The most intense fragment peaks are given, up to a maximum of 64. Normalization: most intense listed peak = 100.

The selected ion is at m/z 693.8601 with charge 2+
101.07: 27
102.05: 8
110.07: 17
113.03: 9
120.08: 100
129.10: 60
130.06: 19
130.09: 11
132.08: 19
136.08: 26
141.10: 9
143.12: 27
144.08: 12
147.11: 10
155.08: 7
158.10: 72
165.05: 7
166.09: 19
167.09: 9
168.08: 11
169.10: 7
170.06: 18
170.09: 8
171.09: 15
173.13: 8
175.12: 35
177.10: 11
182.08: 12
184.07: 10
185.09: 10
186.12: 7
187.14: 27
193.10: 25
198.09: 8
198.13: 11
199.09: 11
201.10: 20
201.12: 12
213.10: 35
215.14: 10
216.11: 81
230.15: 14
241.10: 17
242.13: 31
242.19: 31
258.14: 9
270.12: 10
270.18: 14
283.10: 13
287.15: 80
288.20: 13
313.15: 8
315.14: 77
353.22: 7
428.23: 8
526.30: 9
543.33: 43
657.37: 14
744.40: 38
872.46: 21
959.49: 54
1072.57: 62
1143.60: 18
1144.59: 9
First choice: [+57.0215]-WALSQSNPSALR
P(correct): 85%
Modifications: carbamidomethylation on the N-terminus
Elemental formula: C60H95N19O19
Share of listed intensity explained: 40%
Measured neutral mass: 1385.706 Da
Interpreted peaks: y1 = 175.12, y2 = 288.20, y5 = 543.33, y6 = 657.37, y7 = 744.40, y8 = 872.46, y9 = 959.49, y10 = 1072.57, y11 = 1143.60, b2 = 315.14, b3 = 428.23, y5-NH3 = 526.30, a1 = 216.11, a2 = 287.15, Q immonium = 101.07

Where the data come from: Protease: trypsin. Precursors were fragmented using HCD.